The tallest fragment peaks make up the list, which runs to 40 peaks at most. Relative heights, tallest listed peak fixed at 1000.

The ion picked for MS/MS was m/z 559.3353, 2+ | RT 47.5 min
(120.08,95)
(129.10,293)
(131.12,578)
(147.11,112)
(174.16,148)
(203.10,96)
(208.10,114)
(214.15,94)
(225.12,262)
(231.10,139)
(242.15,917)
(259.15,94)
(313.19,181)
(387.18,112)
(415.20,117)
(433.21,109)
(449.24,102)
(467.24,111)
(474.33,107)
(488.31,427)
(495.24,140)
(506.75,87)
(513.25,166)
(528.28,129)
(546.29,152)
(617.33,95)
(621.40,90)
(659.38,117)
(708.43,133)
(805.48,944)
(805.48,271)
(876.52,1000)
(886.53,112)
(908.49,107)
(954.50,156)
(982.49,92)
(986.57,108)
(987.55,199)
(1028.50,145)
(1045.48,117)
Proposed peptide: LQAPSFTLLK
Chance of being right: 99%
Mods: none | Formula: C53H88N12O14 | Calculated mass: 1116.6543 Da | Bonds covered: 6 of 9 | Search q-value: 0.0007
Peak annotations: 876.52: y8, 805.48: y7, 242.15: b2, 225.12: b2-NH3, 987.55: y9-NH3, 313.19: b3, 546.29: int. PSFTL, 708.43: y6, 659.38: int. PSFTLL, 147.11: y1, 433.21: int. PSFT, 986.57: y9-H2O, 474.33: y4, 449.24: int. SFTL, 120.08: Imm-F, 621.40: y5

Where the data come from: Digested with trypsin.